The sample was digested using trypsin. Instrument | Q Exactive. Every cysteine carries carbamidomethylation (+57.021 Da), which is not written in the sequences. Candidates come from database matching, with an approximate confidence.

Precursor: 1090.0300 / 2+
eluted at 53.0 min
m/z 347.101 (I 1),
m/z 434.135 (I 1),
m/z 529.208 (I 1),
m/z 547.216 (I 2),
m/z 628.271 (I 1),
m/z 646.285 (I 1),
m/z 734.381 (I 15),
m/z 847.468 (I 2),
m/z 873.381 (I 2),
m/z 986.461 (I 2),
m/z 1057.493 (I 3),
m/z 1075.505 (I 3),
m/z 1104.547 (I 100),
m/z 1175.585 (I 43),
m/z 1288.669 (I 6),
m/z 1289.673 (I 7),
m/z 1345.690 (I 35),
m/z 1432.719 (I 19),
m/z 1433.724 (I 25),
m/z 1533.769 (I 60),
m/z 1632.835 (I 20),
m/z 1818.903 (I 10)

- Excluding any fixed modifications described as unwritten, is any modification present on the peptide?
  Modifications to report: none.

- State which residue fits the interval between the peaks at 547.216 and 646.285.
  Gap: 99.069 | Match: valine (V) | Residue mass: 99.068

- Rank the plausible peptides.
  1) LSCGEVTSGLAPCLPYLEGR - 99%

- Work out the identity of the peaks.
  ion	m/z
y9	1104.55
y14	1533.77
y10	1175.59
y12	1345.69
y13 isotope	1433.72
y15	1632.84
y13	1432.72
y6	734.38
y11 isotope	1289.67
y11	1288.67
b11	1075.51
b11-18	1057.49
b9-18	873.38
y7	847.47
b10-18	986.46
b5	547.22
CGE internal	347.10
b6	646.29
b5-18	529.21
b6-18	628.27
SCGE internal	434.14

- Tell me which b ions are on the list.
  b5, b6 and b11.